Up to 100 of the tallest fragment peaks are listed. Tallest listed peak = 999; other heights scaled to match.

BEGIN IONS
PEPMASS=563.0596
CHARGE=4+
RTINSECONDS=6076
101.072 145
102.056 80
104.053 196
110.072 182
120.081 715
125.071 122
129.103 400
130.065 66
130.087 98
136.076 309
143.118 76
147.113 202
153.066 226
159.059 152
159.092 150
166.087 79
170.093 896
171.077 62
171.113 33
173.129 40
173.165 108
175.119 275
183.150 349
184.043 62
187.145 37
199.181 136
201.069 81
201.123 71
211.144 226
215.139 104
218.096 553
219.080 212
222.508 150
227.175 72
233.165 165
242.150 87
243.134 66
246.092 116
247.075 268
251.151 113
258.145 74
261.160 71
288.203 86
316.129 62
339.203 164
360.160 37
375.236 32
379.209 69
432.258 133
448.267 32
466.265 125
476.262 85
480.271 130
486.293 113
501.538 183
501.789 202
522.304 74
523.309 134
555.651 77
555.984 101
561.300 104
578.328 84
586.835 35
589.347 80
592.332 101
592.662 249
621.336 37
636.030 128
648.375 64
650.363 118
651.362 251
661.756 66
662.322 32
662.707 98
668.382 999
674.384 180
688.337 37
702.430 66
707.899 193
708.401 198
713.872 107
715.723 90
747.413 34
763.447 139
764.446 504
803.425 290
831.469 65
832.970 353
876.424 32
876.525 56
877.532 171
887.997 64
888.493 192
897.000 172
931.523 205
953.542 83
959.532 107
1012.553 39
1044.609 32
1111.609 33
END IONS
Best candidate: NMPLQHLLEQIKELEKER at M+1, 90%
Molecular formula: C98H166N28O30S; Matched intensity: 45%; Bond coverage: 15 of 17; Protein's organism: Homo sapiens; Precursor neutral mass: 2248.209 Da (M+1 peak); Order not shown by the fragments: N1-M2, K16-E17
Annotated peaks: 175.12 y1 +R | 432.26 y3 +KE | 561.30 y4 +E | 674.38 y5 +L | 803.43 y6 +E | 931.52 y7 +K | 466.27 y7(2+) | 1044.61 y8 +I | 586.84 y9(2+) +Q | 651.36 y10(2+) +E | 707.90 y11(2+) +L | 764.45 y12(2+) +L | 832.97 y13(2+) +H | 555.65 y13(3+) | 897.00 y14(2+) +Q | 953.54 y15(2+) +L | 636.03 y15(3+) | 668.38 y16(3+) +P | 501.54 y16(4+) | 246.09 b2 +NM | 578.33 y9-17(2+) | 888.00 y14-18(2+) | 888.49 y14-17(2+) | 218.10 a2 | 339.20 int. PLQ | 379.21 int. LQH | 476.26 int. PLQH | 589.35 int. PLQHL | 702.43 int. PLQHLL | 101.07 imm. Q | 102.06 imm. E | 104.05 imm. M | 110.07 imm. H | 501.79 y16(4+)+i | 555.98 y13(3+)+i | 708.40 y11(2+)+i

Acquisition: Sample from Homo sapiens. The sample: material: bladder tissue; method: LC-MS/MS, Q Exactive HF. Proteins were digested with trypsin. Fragmented by HCD.